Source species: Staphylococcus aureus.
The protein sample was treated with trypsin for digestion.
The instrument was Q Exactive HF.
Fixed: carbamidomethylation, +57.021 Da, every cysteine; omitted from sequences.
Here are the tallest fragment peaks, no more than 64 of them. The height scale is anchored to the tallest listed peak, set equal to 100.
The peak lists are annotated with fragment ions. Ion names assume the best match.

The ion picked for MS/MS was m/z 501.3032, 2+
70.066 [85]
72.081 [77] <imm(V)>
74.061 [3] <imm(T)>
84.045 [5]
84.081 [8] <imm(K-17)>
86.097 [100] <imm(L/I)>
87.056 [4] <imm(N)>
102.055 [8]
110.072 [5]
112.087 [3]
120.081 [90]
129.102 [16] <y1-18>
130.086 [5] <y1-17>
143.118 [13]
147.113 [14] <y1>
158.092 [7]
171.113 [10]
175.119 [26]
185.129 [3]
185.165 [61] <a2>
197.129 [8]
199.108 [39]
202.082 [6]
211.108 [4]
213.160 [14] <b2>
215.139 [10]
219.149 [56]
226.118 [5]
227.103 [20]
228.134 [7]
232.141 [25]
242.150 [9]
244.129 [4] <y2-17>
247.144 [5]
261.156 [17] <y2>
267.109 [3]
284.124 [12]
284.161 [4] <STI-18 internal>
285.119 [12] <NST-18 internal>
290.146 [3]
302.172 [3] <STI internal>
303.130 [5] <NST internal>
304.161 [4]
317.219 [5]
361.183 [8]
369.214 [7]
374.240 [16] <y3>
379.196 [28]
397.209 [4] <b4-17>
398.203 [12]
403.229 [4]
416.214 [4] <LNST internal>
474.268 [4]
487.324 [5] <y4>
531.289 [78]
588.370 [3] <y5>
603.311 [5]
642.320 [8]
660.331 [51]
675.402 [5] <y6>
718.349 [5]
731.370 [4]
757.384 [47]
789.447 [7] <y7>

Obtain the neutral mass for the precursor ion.
That works out to 1000.592 Da: (m/z − 1.00728) × 2.

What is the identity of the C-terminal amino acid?
That is lysine (K).

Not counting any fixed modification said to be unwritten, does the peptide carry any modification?
Nope.

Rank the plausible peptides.
  VLNSTILNK [0.99]
Looks chimeric with: FVPEGIEGR, 2+, precursor 502.26. Ions: y1 175.119, y2 232.141, b2 247.144, y3 361.183, y4 474.268, y5 531.289, y6 660.331, y7 757.384